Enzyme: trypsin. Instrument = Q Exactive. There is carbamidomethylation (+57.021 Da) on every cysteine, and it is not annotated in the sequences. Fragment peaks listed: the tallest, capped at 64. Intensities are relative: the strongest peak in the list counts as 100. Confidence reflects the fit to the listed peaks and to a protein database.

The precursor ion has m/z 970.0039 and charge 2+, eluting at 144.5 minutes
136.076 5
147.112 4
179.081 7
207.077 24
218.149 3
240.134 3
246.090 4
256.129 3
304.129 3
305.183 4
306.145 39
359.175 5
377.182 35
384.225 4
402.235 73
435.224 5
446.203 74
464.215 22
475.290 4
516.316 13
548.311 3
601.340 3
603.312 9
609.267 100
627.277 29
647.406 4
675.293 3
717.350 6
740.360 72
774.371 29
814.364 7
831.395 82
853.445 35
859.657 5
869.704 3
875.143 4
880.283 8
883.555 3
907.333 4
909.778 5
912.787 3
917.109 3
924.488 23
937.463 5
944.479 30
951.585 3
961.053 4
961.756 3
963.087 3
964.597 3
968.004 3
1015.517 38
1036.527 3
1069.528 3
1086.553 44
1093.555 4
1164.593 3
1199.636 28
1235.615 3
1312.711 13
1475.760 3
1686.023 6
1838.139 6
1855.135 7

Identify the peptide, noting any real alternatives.
[Carbamyl]-YVASYLLAALGGNSNPSAK (0.90)

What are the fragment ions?
136.076 (imm(Y)); 147.112 (y1); 179.081 (a1); 207.077 (b1); 218.149 (y2); 256.129 (int PSA); 305.183 (y3); 306.145 (b2); 359.175 (b3-18); 377.182 (b3); 384.225 (y4-18); 402.235 (y4); 435.224 (int ASYL); 446.203 (b4-18); 464.215 (b4); 603.312 (y6); 609.267 (b5-18); 627.277 (b5); 717.350 (y7); 740.360 (b6); 774.371 (y8); 814.364 (y9-17); 831.395 (y9); 853.445 (b7); 924.488 (b8); 944.479 (y10); 1015.517 (y11); 1069.528 (y12-17); 1086.553 (y12); 1199.636 (y13); 1312.711 (y14)

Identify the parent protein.
Large ribosomal subunit protein P2 (Rplp2, P02401), residues 3 to 21 (shared; other genes: 2).